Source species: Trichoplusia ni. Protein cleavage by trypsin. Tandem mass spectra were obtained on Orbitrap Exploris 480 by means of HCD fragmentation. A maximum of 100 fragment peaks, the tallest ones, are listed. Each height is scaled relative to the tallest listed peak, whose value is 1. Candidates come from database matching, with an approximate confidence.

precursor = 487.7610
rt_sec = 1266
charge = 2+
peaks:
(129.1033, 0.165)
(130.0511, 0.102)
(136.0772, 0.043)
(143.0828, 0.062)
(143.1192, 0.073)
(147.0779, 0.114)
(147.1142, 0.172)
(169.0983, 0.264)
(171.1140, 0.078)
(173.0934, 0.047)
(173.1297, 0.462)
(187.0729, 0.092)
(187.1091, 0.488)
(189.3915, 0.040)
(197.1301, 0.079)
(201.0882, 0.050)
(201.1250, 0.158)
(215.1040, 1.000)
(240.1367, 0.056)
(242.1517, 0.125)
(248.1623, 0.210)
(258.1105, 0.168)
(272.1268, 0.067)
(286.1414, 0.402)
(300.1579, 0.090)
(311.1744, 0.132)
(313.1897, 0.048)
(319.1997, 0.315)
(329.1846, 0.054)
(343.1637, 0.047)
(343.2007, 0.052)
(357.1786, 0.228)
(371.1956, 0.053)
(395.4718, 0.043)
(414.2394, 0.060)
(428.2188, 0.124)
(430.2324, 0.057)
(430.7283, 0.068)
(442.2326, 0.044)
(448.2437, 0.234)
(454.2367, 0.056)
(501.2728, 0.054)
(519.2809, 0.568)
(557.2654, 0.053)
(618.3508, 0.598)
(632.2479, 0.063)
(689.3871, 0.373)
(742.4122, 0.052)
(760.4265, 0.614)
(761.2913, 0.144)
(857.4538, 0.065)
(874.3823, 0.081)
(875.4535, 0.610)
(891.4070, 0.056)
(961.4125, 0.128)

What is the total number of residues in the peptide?
The peptide has 10 residues.

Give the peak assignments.
147.1142 y1 +K | 248.1623 y2 +T | 319.1997 y3 +A | 448.2437 y4 +E | 519.2809 y5 +A | 618.3508 y6 +V | 689.3871 y7 +A | 760.4265 y8 +A | 875.4535 y9 +D | 215.1040 b2 +VD | 286.1414 b3 +A | 357.1786 b4 +A | 129.1033 y1-H2O | 430.2324 y4-H2O | 501.2728 y5-H2O | 742.4122 y8-H2O | 187.1091 a2 | 329.1846 a4 | 143.0828 internal AA | 143.1192 internal AV-CO | 171.1140 internal AV | 173.0934 internal AT | 187.0729 internal DA | 201.0882 internal AE | 242.1517 internal AAV | 258.1105 internal DAA | 272.1268 internal AEA | 300.1579 internal VAE | 313.1897 internal AAVA | 371.1956 internal AVAE

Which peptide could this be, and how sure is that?
VDAAVAEATK (secure, 99%)

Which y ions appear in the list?
y1, y2, y3, y4, y5, y6, y7, y8 and y9.